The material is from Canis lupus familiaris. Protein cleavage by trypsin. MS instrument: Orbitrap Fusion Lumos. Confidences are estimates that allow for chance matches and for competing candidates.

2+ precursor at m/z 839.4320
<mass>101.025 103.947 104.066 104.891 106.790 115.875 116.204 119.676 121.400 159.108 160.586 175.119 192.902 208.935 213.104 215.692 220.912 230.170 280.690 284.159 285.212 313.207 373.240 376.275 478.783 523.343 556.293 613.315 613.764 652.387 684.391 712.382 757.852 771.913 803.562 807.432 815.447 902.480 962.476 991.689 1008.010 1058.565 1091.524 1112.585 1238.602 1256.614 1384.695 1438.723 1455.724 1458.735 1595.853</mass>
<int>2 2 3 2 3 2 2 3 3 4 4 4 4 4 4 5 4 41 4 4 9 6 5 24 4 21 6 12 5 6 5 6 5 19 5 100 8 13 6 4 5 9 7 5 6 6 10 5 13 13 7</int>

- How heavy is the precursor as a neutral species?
  The calculation (m/z − 1.00728) × 2 returns 1676.849 Da.

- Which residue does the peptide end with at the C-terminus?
  K = lysine.

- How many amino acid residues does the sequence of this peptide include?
  Number of residues: 10.

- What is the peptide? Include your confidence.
  (+229.16)-M(+15.99)NEGVSYEFK(+229.16) (99%)

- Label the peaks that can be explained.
  230.17 → intact tag
376.28 → y(1)
523.34 → y(2)
556.29 → b(3)-CH4SO
613.32 → b(4)-CH4SO
652.39 → y(3)
712.38 → b(5)-CH4SO
807.43 → prec-CH4SO++
815.45 → y(4)
902.48 → y(5)
962.48 → b(7)-CH4SO
1058.57 → y(7)
1091.52 → b(8)-CH4SO